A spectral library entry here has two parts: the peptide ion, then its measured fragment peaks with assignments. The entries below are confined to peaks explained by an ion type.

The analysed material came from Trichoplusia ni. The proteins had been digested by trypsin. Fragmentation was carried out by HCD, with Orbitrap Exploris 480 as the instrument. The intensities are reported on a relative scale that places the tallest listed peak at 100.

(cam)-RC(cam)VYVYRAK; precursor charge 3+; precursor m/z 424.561
129.102 4 y1-H2O
130.086 2 y1-NH3
136.076 100 imm. Y
147.113 2 y1
186.135 2 a1
218.150 2 y2
269.161 3 y4^2
318.695 3 y5^2
320.172 3 int(YR)
346.166 6 a2
357.224 2 y3-NH3
374.160 30 b2
374.250 5 y3
419.241 2 int(VYR)
445.234 26 a3
473.229 62 b3
519.304 3 y4-H2O
520.287 7 y4-NH3
527.766 4 b7^2
537.314 63 y4
608.297 13 a4
619.357 5 y5-NH3
636.292 33 b4
636.382 52 y5
707.367 2 a5
735.360 3 b5
782.421 2 y6-NH3
799.446 18 y6
Estimated confidence: highly likely

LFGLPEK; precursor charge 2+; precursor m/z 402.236
120.081 58 imm. F
129.102 6 y1-H2O
130.086 3 y1-NH3
147.113 13 y1
199.108 7 int(PE-CO)
205.097 2 int(FG)
211.144 1 int(LP)
227.103 20 int(PE)
233.165 43 a2
258.145 4 y2-H2O
261.159 5 b2
268.166 1 int(GLP)
276.155 7 y2
318.181 7 b3
345.695 2 y6^2
355.197 6 y3-H2O
373.208 100 y3
486.292 6 y4
543.314 34 y5
690.382 32 y6
Estimated confidence: almost certain

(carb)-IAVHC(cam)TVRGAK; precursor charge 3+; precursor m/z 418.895
129.102 96 a1
130.086 6 y1-NH3
143.118 13 int(AV-CO)
147.113 6 y1
157.097 26 b1
171.113 4 int(AV)
228.134 12 b2
237.134 13 int(VH)
298.097 6 int(HC(cam))
308.172 13 int(AVH)
310.164 11 y8^3
343.187 9 y9^3
366.866 9 y10^3
396.213 12 y7^2
413.220 7 parent-NH3^3
455.738 11 y8-H2O^2
456.229 10 y8-NH3^2
464.742 100 y8^2
514.276 25 y9^2
530.340 4 y5
541.285 4 y10-NH3^2
549.795 56 y10^2
631.389 21 y6
773.407 4 y7-H2O
774.394 6 y7-NH3
791.419 63 y7
928.477 11 y8
Estimated confidence: highly likely

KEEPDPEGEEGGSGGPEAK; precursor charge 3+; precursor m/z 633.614
129.103 14 y1-H2O
187.071 25 int(EG)
213.087 15 int(PD)
218.150 28 y2
227.102 35 int(EP)
284.126 13 int(PEG)
369.178 20 b3-H2O
387.188 23 b3
444.248 18 y4
501.268 19 y5
558.288 63 y6
599.268 93 b5
645.323 35 y7
702.344 35 y8
759.363 100 y9
825.361 28 b7
870.391 16 y10-H2O
882.381 26 b8
888.409 31 y10
1011.430 47 b9
Estimated confidence: almost certain